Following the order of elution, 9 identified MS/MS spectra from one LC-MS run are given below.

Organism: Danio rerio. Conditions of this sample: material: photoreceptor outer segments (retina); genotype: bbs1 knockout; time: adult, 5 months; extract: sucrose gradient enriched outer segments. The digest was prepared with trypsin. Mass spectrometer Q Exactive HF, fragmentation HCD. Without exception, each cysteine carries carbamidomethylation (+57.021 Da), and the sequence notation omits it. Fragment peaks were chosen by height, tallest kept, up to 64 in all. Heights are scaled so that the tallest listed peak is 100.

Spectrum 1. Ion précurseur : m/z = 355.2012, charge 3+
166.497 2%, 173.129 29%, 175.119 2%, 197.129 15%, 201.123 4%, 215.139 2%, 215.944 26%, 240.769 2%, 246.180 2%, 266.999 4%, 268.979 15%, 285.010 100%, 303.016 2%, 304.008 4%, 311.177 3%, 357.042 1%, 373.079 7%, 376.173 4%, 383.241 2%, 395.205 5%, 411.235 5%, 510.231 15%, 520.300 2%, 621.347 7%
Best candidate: EISITHHVK (prob. 90%)
Modified residues: none
Backbone bonds with an ion: 5 of 8
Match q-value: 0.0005
Order not fixed by the main ion series: E1-I2, S3-I4, V8-K9
Labelled peaks:
166.497 2% <?>, 173.129 29% <?>, 175.119 2% <?>, 197.129 15% <?>, 201.123 4% <?>, 215.139 2% <a2+>, 215.944 26% <?>, 240.769 2% <?>, 246.180 2% <y2+>, 266.999 4% <?>, 268.979 15% <?>, 285.010 100% <?>, 303.016 2% <?>, 304.008 4% <?>, 311.177 3% <y5++>, 357.042 1% <?>, 373.079 7% <?>, 376.173 4% <?>, 383.241 2% <y3+>, 395.205 5% <?>, 411.235 5% <y7++>, 510.231 15% <?>, 520.300 2% <y4+>, 621.347 7% <y5+>

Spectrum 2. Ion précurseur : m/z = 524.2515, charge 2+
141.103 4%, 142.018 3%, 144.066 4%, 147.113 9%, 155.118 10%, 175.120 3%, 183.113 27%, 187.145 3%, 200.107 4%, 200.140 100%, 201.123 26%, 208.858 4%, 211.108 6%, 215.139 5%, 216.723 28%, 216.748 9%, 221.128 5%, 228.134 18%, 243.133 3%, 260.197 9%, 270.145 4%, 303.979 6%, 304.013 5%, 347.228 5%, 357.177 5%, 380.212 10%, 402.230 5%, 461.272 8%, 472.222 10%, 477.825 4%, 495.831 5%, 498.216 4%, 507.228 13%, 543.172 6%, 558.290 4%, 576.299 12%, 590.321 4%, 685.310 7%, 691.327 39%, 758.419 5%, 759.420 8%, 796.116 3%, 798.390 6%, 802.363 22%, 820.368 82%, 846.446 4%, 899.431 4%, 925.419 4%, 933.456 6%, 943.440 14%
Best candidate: NLEDDNSLK (prob. 99%)
Modified residues: none
Backbone bonds with an ion: 8 of 8
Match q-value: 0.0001
Order not fixed by the main ion series: none
Labelled peaks:
141.103 4% <?>, 142.018 3% <?>, 144.066 4% <?>, 147.113 9% <y1+>, 155.118 10% <?>, 175.120 3% <?>, 183.113 27% <internal-SL-H2O>, 187.145 3% <?>, 200.107 4% <?>, 200.140 100% <a2+>, 201.123 26% <internal-SL>, 208.858 4% <?>, 211.108 6% <b2-NH3+>, 215.139 5% <internal-LE-CO>, 216.723 28% <?>, 216.748 9% <?>, 221.128 5% <?>, 228.134 18% <b2+>, 243.133 3% <internal-LE>, 260.197 9% <y2+>, 270.145 4% <?>, 303.979 6% <?>, 304.013 5% <?>, 347.228 5% <y3+>, 357.177 5% <b3+>, 380.212 10% <?>, 402.230 5% <?>, 461.272 8% <y4+>, 472.222 10% <?>, 477.825 4% <?>, 495.831 5% <?>, 498.216 4% <?>, 507.228 13% <?>, 543.172 6% <?>, 558.290 4% <y5-H2O+>, 576.299 12% <y5+>, 590.321 4% <?>, 685.310 7% <?>, 691.327 39% <y6+>, 758.419 5% <?>, 759.420 8% <?>, 796.116 3% <?>, 798.390 6% <?>, 802.363 22% <y7-H2O+>, 820.368 82% <y7+>, 846.446 4% <?>, 899.431 4% <?>, 925.419 4% <?>, 933.456 6% <y8+>, 943.440 14% <?>

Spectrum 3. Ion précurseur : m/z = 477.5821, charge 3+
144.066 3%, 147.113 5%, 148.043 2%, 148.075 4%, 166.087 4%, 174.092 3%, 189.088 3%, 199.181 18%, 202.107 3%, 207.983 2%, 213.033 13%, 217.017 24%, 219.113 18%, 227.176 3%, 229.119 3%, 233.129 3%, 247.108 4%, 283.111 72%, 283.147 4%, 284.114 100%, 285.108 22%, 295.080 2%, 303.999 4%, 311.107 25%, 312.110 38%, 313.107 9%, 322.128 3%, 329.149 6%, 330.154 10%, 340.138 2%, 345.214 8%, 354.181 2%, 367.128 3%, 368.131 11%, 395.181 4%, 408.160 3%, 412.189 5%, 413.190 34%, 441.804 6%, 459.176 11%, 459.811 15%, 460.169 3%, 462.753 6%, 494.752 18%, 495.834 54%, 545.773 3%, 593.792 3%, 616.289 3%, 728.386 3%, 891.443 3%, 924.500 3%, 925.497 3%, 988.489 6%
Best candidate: IIDTPYM(+15.99)VHPTK (prob. 90%)
Modified residues: oxidation on M7
Backbone bonds with an ion: 5 of 11
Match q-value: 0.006
Order not fixed by the main ion series: D3-T4, Y6-H9, P10-T11
Labelled peaks:
144.066 3% <?>, 147.113 5% <y1+>, 148.043 2% <?>, 148.075 4% <?>, 166.087 4% <?>, 174.092 3% <?>, 189.088 3% <?>, 199.181 18% <a2+>, 202.107 3% <?>, 207.983 2% <?>, 213.033 13% <?>, 217.017 24% <?>, 219.113 18% <?>, 227.176 3% <b2+>, 229.119 3% <?>, 233.129 3% <y4-NH3++>, 247.108 4% <?>, 283.111 72% <?>, 283.147 4% <?>, 284.114 100% <?>, 285.108 22% <?>, 295.080 2% <?>, 303.999 4% <?>, 311.107 25% <?>, 312.110 38% <?>, 313.107 9% <?>, 322.128 3% <?>, 329.149 6% <?>, 330.154 10% <?>, 340.138 2% <?>, 345.214 8% <y3+>, 354.181 2% <?>, 367.128 3% <?>, 368.131 11% <?>, 395.181 4% <?>, 408.160 3% <?>, 412.189 5% <?>, 413.190 34% <?>, 441.804 6% <?>, 459.176 11% <?>, 459.811 15% <?>, 460.169 3% <?>, 462.753 6% <y8-CH4SO++>, 494.752 18% <y8++>, 495.834 54% <?>, 545.773 3% <?>, 593.792 3% <?>, 616.289 3% <?>, 728.386 3% <?>, 891.443 3% <y7+>, 924.500 3% <y8-CH4SO+>, 925.497 3% <y8-CH4SO+ isotope>, 988.489 6% <y8+>

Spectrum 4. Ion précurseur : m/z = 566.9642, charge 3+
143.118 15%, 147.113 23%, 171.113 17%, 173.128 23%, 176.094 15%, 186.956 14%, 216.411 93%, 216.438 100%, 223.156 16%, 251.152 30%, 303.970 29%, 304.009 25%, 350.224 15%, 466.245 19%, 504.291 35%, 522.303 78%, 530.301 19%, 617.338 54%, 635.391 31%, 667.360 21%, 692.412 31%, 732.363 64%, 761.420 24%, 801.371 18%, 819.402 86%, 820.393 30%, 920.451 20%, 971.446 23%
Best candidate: HLVTALGSTSDSQNLR (prob. 99%)
Modified residues: none
Backbone bonds with an ion: 10 of 15
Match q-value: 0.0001
Order not fixed by the main ion series: H1-L2, T4-A5, Q13-R16
Labelled peaks:
143.118 15% <internal-LG-CO>, 147.113 23% <?>, 171.113 17% <internal-LG>, 173.128 23% <?>, 176.094 15% <?>, 186.956 14% <?>, 216.411 93% <?>, 216.438 100% <?>, 223.156 16% <a2+>, 251.152 30% <b2+>, 303.970 29% <?>, 304.009 25% <?>, 350.224 15% <b3+>, 466.245 19% <?>, 504.291 35% <b5-H2O+>, 522.303 78% <b5+>, 530.301 19% <y4+>, 617.338 54% <y5+>, 635.391 31% <b6+>, 667.360 21% <?>, 692.412 31% <b7+>, 732.363 64% <y6+>, 761.420 24% <b8-H2O+>, 801.371 18% <y7-H2O+>, 819.402 86% <y7+>, 820.393 30% <?>, 920.451 20% <y8+>, 971.446 23% <?>

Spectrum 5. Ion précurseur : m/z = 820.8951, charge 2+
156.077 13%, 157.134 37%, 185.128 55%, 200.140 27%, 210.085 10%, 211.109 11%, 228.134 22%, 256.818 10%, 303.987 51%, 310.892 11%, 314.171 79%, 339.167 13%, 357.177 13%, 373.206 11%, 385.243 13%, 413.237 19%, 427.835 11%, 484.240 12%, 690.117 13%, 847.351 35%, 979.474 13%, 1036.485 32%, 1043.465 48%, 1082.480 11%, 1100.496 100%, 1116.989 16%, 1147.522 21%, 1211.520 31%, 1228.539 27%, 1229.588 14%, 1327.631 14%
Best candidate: ALEVQGPVTDM(+15.99)SYSK (prob. 99%)
Modified residues: oxidation on M11
Backbone bonds with an ion: 7 of 14
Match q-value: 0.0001
Order not fixed by the main ion series: A1-L2, P7-V8, T9-M11, S12-K15
Labelled peaks:
156.077 13% <?>, 157.134 37% <a2+>, 185.128 55% <b2+>, 200.140 27% <internal-VQ-CO>, 210.085 10% <?>, 211.109 11% <?>, 228.134 22% <internal-VQ>, 256.818 10% <?>, 303.987 51% <?>, 310.892 11% <?>, 314.171 79% <b3+>, 339.167 13% <internal-EVQ-H2O>, 357.177 13% <internal-EVQ>, 373.206 11% <?>, 385.243 13% <a4+>, 413.237 19% <b4+>, 427.835 11% <?>, 484.240 12% <y4+>, 690.117 13% <?>, 847.351 35% <y7+>, 979.474 13% <y9-CH4SO+>, 1036.485 32% <?>, 1043.465 48% <y9+>, 1082.480 11% <y10-H2O+>, 1100.496 100% <y10+>, 1116.989 16% <?>, 1147.522 21% <?>, 1211.520 31% <y11-NH3+>, 1228.539 27% <y11+>, 1229.588 14% <?>, 1327.631 14% <y12+>

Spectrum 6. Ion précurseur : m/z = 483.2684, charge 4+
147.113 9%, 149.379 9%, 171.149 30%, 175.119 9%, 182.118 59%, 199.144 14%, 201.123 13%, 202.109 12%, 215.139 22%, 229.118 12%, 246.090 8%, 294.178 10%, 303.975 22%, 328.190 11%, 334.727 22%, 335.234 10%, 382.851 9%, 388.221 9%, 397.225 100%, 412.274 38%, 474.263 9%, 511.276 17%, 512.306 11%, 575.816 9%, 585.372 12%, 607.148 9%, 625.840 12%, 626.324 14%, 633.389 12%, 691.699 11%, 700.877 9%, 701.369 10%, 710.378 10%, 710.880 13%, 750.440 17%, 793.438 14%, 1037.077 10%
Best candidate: VVEIAPATQLDPHLRDR (prob. 90%)
Modified residues: none
Backbone bonds with an ion: 7 of 16
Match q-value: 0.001
Order not fixed by the main ion series: I4-A5, P6-A7, T8-Q9, L10-D11, P12-D16
Labelled peaks:
147.113 9% <?>, 149.379 9% <?>, 171.149 30% <a2+>, 175.119 9% <y1+>, 182.118 59% <?>, 199.144 14% <b2+>, 201.123 13% <?>, 202.109 12% <?>, 215.139 22% <?>, 229.118 12% <?>, 246.090 8% <?>, 294.178 10% <?>, 303.975 22% <?>, 328.190 11% <b3+>, 334.727 22% <?>, 335.234 10% <?>, 382.851 9% <?>, 388.221 9% <y6-H2O++>, 397.225 100% <y6++>, 412.274 38% <?>, 474.263 9% <?>, 511.276 17% <y8++>, 512.306 11% <b5+>, 575.816 9% <?>, 585.372 12% <?>, 607.148 9% <?>, 625.840 12% <y10++>, 626.324 14% <?>, 633.389 12% <?>, 691.699 11% <?>, 700.877 9% <y12-H2O++>, 701.369 10% <y12-NH3++>, 710.378 10% <?>, 710.880 13% <?>, 750.440 17% <?>, 793.438 14% <y6+>, 1037.077 10% <?>

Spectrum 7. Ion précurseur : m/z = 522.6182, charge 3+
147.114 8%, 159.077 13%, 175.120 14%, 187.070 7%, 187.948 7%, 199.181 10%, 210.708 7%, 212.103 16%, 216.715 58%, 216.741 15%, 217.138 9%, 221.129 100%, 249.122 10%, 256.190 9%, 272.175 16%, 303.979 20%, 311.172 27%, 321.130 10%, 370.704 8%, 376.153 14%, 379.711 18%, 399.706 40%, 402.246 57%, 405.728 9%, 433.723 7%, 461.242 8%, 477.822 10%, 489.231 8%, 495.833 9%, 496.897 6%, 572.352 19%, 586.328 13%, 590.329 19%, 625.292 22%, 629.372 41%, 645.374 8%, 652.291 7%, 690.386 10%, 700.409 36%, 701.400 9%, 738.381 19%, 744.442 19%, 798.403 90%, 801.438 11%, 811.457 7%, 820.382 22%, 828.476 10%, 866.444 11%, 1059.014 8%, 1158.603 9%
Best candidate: DATSHLIQAGGLGGLR (prob. 99%)
Modified residues: none
Backbone bonds with an ion: 8 of 15
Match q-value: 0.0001
Order not fixed by the main ion series: D1-A2, T3-L6, G11-L12, G13-L15
Labelled peaks:
147.114 8% <?>, 159.077 13% <a2+>, 175.120 14% <y1+>, 187.070 7% <b2+>, 187.948 7% <?>, 199.181 10% <?>, 210.708 7% <?>, 212.103 16% <?>, 216.715 58% <?>, 216.741 15% <?>, 217.138 9% <?>, 221.129 100% <?>, 249.122 10% <?>, 256.190 9% <?>, 272.175 16% <?>, 303.979 20% <?>, 311.172 27% <?>, 321.130 10% <?>, 370.704 8% <?>, 376.153 14% <?>, 379.711 18% <?>, 399.706 40% <?>, 402.246 57% <y4+>, 405.728 9% <?>, 433.723 7% <b8++>, 461.242 8% <?>, 477.822 10% <?>, 489.231 8% <b10-NH3++>, 495.833 9% <?>, 496.897 6% <?>, 572.352 19% <y6+>, 586.328 13% <?>, 590.329 19% <?>, 625.292 22% <b6+>, 629.372 41% <y7+>, 645.374 8% <?>, 652.291 7% <?>, 690.386 10% <y14++>, 700.409 36% <y8+>, 701.400 9% <?>, 738.381 19% <b7+>, 744.442 19% <?>, 798.403 90% <?>, 801.438 11% <?>, 811.457 7% <y9-NH3+>, 820.382 22% <?>, 828.476 10% <y9+>, 866.444 11% <b8+>, 1059.014 8% <?>, 1158.603 9% <?>

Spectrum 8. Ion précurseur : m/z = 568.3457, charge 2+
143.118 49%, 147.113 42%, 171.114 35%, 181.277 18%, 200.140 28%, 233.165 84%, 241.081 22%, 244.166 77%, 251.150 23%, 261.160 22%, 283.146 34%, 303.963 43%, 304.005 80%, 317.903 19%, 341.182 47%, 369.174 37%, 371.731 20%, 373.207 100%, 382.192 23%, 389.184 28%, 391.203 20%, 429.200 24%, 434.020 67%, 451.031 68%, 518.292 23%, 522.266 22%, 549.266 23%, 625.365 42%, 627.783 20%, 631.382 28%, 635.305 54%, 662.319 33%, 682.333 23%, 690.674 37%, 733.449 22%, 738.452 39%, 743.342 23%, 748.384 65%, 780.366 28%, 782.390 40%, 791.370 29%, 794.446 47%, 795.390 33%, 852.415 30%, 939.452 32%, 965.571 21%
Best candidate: AVNILVELHK (prob. 90%)
Modified residues: none
Backbone bonds with an ion: 4 of 9
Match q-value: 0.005
Order not fixed by the main ion series: A1-V2, N3-I4, V6-H9
Labelled peaks:
143.118 49% <a2+>, 147.113 42% <y1+>, 171.114 35% <b2+>, 181.277 18% <?>, 200.140 28% <?>, 233.165 84% <?>, 241.081 22% <?>, 244.166 77% <?>, 251.150 23% <?>, 261.160 22% <?>, 283.146 34% <?>, 303.963 43% <?>, 304.005 80% <?>, 317.903 19% <?>, 341.182 47% <?>, 369.174 37% <?>, 371.731 20% <?>, 373.207 100% <?>, 382.192 23% <?>, 389.184 28% <?>, 391.203 20% <?>, 429.200 24% <?>, 434.020 67% <?>, 451.031 68% <?>, 518.292 23% <?>, 522.266 22% <?>, 549.266 23% <?>, 625.365 42% <y5+>, 627.783 20% <?>, 631.382 28% <?>, 635.305 54% <?>, 662.319 33% <?>, 682.333 23% <?>, 690.674 37% <?>, 733.449 22% <?>, 738.452 39% <y6+>, 743.342 23% <?>, 748.384 65% <?>, 780.366 28% <?>, 782.390 40% <?>, 791.370 29% <?>, 794.446 47% <?>, 795.390 33% <?>, 852.415 30% <?>, 939.452 32% <?>, 965.571 21% <y8+>

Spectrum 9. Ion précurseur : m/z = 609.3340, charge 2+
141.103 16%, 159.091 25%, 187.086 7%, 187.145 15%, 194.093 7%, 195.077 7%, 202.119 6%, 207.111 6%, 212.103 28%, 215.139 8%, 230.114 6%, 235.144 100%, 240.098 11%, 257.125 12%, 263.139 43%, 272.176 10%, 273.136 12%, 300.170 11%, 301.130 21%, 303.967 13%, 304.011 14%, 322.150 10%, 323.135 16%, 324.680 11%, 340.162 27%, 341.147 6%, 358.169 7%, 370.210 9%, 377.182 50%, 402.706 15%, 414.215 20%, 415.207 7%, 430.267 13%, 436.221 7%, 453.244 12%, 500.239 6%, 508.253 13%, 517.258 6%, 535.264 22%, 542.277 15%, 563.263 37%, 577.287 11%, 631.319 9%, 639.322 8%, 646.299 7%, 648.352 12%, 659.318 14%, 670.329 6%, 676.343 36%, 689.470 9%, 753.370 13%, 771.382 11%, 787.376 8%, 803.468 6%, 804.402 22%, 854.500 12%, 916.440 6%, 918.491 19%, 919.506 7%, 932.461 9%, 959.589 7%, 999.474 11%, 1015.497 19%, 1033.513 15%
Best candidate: LWDLLM(+15.99)PSVK (prob. 90%)
Modified residues: oxidation on M6
Backbone bonds with an ion: 3 of 9
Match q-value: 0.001
Order not fixed by the main ion series: L1-W2, L4-M6, P7-K10
Labelled peaks:
141.103 16% <?>, 159.091 25% <Imm-W>, 187.086 7% <?>, 187.145 15% <?>, 194.093 7% <?>, 195.077 7% <?>, 202.119 6% <?>, 207.111 6% <?>, 212.103 28% <?>, 215.139 8% <?>, 230.114 6% <?>, 235.144 100% <?>, 240.098 11% <?>, 257.125 12% <?>, 263.139 43% <?>, 272.176 10% <a2+>, 273.136 12% <?>, 300.170 11% <b2+>, 301.130 21% <?>, 303.967 13% <?>, 304.011 14% <?>, 322.150 10% <?>, 323.135 16% <?>, 324.680 11% <?>, 340.162 27% <?>, 341.147 6% <?>, 358.169 7% <?>, 370.210 9% <?>, 377.182 50% <?>, 402.706 15% <?>, 414.215 20% <?>, 415.207 7% <?>, 430.267 13% <y4+>, 436.221 7% <?>, 453.244 12% <?>, 500.239 6% <?>, 508.253 13% <?>, 517.258 6% <?>, 535.264 22% <?>, 542.277 15% <?>, 563.263 37% <?>, 577.287 11% <?>, 631.319 9% <?>, 639.322 8% <?>, 646.299 7% <?>, 648.352 12% <?>, 659.318 14% <?>, 670.329 6% <?>, 676.343 36% <?>, 689.470 9% <?>, 753.370 13% <?>, 771.382 11% <?>, 787.376 8% <?>, 803.468 6% <y7+>, 804.402 22% <?>, 854.500 12% <y8-CH4SO+>, 916.440 6% <?>, 918.491 19% <y8+>, 919.506 7% <?>, 932.461 9% <?>, 959.589 7% <?>, 999.474 11% <?>, 1015.497 19% <?>, 1033.513 15% <?>